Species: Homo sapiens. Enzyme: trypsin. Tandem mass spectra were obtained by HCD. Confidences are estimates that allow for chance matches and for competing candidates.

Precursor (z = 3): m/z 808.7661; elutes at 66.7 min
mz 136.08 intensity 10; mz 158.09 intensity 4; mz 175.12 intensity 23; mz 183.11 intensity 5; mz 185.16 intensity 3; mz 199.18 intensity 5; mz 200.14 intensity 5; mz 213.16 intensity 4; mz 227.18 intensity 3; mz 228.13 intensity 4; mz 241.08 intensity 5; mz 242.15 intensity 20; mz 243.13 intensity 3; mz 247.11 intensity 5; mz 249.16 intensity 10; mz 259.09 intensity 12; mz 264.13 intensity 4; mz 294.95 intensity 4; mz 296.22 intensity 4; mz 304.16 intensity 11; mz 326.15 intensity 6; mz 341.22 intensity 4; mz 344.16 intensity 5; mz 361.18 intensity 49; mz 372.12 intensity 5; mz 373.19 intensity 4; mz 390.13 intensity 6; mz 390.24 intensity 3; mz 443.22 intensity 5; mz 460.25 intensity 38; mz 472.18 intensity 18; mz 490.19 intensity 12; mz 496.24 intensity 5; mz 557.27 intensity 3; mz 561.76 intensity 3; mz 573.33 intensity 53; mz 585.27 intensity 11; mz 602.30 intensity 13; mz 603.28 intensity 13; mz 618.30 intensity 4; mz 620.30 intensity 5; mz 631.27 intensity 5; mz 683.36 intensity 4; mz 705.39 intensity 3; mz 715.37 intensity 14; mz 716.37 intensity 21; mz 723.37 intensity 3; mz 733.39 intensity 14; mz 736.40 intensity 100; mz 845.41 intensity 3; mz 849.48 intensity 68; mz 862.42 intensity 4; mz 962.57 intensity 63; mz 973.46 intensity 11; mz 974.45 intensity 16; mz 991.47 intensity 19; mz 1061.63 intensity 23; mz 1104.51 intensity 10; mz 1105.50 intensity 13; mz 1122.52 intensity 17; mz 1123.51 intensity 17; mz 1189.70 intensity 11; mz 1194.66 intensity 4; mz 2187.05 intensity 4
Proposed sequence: QYNTLIEEMLQVLIYIVGER
Confidence in the match: near certain, 99%
Mods: none | Elemental formula: C110H178N26O33S | Mass error: -0.2 ppm | Source protein: E3 ubiquitin-protein ligase UBR1 (UBR1, Q8IWV7) | Protein positions: 735-754 | Species: Homo sapiens | Measured neutral mass: 2423.276 Da
Fragment ions:
* 175.12 = y1
* 304.16 = y2
* 361.18 = y3
* 460.25 = y4
* 573.33 = y5
* 736.40 = y6
* 849.48 = y7
* 962.57 = y8
* 1061.63 = y9
* 1189.70 = y10
* 620.30 = b5
* 733.39 = b6
* 862.42 = b7
* 991.47 = b8
* 1122.52 = b9
* 158.09 = y1-17
* 344.16 = y3-17
* 443.22 = y4-17
* 490.19 = b4-17
* 602.30 = b5-18
* 715.37 = b6-18
* 845.41 = b7-17
* 973.46 = b8-18
* 974.45 = b8-17
* 1104.51 = b9-18
* 264.13 = a2
* 705.39 = a6
* 185.16 = internal-VL-28
* 199.18 = internal-LI-28
* 200.14 = internal-QV-28
* 213.16 = internal-VL
* 227.18 = internal-LI
* 228.13 = internal-QV
* 241.08 = internal-EE-18
* 242.15 = internal-LQ
* 243.13 = internal-IE
* 259.09 = internal-EE
* 341.22 = internal-LQV
* 372.12 = internal-EEM-18
* 373.19 = internal-MLQ
* 390.13 = internal-EEM
* 390.24 = internal-LIY
* 136.08 = imm(Y)